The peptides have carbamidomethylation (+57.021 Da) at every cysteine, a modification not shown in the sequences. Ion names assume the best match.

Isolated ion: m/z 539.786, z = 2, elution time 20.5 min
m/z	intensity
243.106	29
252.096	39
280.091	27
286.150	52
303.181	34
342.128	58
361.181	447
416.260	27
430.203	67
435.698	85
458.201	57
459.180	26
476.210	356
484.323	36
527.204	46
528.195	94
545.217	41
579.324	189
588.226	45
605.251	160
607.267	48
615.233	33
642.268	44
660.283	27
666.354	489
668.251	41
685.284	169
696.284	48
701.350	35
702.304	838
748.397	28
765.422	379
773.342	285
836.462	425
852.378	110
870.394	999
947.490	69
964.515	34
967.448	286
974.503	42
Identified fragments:
| m/z | ion |
|---|---|
| 303.181 | y2 |
| 416.260 | y3 |
| 579.324 | y4 |
| 666.354 | y5 |
| 765.422 | y6 |
| 836.462 | y7 |
| 964.515 | y8 |
| 243.106 | b2 |
| 748.397 | y6-NH3 |
| 947.490 | y8-NH3 |
| 286.150 | a3 |
Rank 1: NQAVSYIQR - 99%
Modified residues: none
Formula: C46H75N15O15
Monoisotopic mass: 1077.5567 Da
Explained intensity: 28%
Bond coverage: 7 of 8
Precursor neutral mass: 1077.557 Da
Stretches of unproven order: Q8-R9

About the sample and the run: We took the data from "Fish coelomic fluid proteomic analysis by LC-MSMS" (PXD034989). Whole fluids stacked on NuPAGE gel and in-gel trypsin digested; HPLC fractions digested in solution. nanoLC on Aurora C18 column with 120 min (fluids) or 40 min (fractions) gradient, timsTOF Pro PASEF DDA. Protein cleavage by trypsin. For these measurements the instrument was timsTOF Pro.